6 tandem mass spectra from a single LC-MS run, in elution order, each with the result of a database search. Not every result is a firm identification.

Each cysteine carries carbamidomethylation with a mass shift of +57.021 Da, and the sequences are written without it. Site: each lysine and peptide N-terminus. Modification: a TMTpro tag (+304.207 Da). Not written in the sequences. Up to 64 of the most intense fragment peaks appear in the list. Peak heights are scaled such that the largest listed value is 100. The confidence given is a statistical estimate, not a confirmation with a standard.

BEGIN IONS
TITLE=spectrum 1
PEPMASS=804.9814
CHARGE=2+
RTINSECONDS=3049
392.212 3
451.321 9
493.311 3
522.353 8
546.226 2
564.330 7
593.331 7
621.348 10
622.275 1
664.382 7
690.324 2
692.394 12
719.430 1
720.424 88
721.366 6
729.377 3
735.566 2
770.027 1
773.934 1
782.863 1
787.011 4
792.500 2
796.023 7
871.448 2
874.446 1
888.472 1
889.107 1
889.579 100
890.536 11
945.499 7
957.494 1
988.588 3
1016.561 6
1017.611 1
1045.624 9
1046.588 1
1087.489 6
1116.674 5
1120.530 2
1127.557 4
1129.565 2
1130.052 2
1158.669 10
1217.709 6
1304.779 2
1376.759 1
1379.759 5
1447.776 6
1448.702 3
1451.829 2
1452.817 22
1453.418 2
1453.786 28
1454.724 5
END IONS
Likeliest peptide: STAGVPGAAAAK (very strong)
Formula: C58[13C]14H123N15[15N]4O21; Precursor mass error: -0.6 ppm; Observed mass: 1607.948 Da; Stretches of unproven order: G7-A8
Fragment ions: y1 at 451.321; b2 at 493.311; y2 at 522.353; b3 at 564.330; b4 at 621.348; b5 at 720.424; y6 at 792.500; b8 at 945.499; y8 at 988.588; b9 at 1016.561; y9 at 1045.624; y10 at 1116.674; b11 at 1158.669; y11 at 1217.709

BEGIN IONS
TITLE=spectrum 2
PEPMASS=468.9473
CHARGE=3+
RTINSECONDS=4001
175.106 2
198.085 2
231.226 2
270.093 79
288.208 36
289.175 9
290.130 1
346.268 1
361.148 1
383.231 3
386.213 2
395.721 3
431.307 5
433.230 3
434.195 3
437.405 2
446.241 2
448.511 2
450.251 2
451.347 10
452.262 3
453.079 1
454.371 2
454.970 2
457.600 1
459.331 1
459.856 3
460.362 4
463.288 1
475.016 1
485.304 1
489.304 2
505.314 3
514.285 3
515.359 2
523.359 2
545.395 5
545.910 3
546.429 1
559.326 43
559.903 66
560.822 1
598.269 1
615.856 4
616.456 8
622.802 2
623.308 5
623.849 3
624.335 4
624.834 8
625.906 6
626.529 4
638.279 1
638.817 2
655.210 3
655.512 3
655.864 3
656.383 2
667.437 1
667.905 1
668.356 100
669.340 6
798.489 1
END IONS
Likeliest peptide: RFPSVPELR (weak)
Observed mass: 1403.820 Da
Fragment ions: y2 at 288.208; precursor-NH3+++ at 463.288; y4 at 514.285; b7++ at 559.326; b8++ at 615.856

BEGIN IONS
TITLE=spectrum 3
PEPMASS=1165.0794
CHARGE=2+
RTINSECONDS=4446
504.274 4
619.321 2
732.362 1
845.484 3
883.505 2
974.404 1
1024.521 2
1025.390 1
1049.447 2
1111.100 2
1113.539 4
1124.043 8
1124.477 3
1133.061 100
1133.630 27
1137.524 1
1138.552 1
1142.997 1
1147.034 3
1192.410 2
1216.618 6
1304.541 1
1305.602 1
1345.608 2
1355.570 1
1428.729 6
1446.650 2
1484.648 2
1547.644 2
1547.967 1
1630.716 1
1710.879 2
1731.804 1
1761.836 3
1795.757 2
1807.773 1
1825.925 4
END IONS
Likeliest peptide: GTATM[Oxidation]TTEGGQELIDELSR (strong)
Formula: C89[13C]7H162N24[15N]2O38S; Precursor mass error: +0.1 ppm; Observed mass: 2328.144 Da; Stretches of unproven order: G1-T6, G9-E12, E16-R19
Fragment ions: y4 at 504.274; y5 at 619.321; y6 at 732.362; y7 at 845.484; b8 at 1113.539; y11 at 1216.618; y12 at 1345.608; y13-H2O at 1428.729; y13 at 1446.650; b12 at 1484.648; b14 at 1710.879; b15 at 1825.925

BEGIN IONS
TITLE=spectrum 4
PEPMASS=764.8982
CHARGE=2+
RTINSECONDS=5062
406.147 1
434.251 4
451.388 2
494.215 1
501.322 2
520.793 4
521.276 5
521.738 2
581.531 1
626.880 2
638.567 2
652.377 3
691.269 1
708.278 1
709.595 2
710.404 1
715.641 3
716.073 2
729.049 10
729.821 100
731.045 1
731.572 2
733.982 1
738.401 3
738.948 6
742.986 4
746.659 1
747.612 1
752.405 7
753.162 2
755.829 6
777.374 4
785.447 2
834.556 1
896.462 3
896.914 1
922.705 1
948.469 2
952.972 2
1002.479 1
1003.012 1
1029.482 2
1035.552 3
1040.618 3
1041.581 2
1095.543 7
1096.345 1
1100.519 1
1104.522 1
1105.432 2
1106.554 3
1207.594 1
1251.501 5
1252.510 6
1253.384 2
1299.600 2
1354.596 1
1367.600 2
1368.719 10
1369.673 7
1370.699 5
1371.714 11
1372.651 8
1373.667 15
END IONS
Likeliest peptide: EFGNPWATFR (strong)
Formula: C66[13C]7H102N16[15N]2O18; Precursor mass error: +1.5 ppm; Observed mass: 1527.782 Da; Stretches of unproven order: G3-N4, P5-W6, F9-R10
Fragment ions: b1 at 434.251; b4 at 752.405; y6 at 777.374; y8 at 948.469; b6 at 1035.552; y9 at 1095.543; b7 at 1106.554; b8 at 1207.594

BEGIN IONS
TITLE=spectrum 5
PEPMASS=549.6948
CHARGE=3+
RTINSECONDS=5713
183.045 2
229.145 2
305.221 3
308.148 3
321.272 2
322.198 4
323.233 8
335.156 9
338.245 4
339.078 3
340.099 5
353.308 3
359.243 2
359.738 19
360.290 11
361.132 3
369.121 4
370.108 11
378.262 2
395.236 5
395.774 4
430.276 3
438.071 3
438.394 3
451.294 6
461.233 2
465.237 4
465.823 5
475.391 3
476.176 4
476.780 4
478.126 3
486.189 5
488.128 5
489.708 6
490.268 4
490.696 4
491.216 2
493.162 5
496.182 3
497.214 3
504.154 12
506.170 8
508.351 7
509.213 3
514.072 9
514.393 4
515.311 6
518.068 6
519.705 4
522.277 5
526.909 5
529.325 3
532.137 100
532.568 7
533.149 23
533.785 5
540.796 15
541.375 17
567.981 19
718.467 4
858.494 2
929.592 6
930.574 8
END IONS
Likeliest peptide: IIDLVAPIGK (weak)
Observed mass: 1646.063 Da
Fragment ions: y4++ at 359.738; y2 at 508.351; y4 at 718.467; b6 at 929.592

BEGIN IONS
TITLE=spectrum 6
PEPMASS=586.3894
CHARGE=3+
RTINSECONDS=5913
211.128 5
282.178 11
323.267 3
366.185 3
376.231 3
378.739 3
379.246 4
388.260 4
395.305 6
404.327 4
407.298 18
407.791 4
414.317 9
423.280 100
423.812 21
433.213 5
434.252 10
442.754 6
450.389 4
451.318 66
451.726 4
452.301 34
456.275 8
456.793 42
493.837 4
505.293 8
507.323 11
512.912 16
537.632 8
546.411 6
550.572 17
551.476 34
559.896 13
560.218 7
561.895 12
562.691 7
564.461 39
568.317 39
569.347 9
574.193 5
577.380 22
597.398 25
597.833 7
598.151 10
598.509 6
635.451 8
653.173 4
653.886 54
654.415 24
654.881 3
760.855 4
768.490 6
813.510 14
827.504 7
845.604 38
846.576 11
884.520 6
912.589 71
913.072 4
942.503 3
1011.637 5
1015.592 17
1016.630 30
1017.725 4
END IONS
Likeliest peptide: LGPLAGVPLALK (strong)
Formula: C71[13C]14H147N15[15N]4O19; Precursor mass error: -0.5 ppm; Observed mass: 1756.146 Da; Stretches of unproven order: L1-G6, P8-L9, A10-L11
Fragment ions: int PLA at 282.178; y5++ at 423.280; y1 at 451.318; y3 at 635.451; b6 at 813.510; y5 at 845.604; b7 at 912.589

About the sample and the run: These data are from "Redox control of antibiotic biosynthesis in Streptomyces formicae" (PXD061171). Taxonomy: Streptomyces formicae. Sample conditions: material: whole-cell biomass; medium: SFM agar; time: 5 days growth. Digestion was done with trypsin. The mass spectrometer used was Orbitrap Eclipse, with CID as the fragmentation method.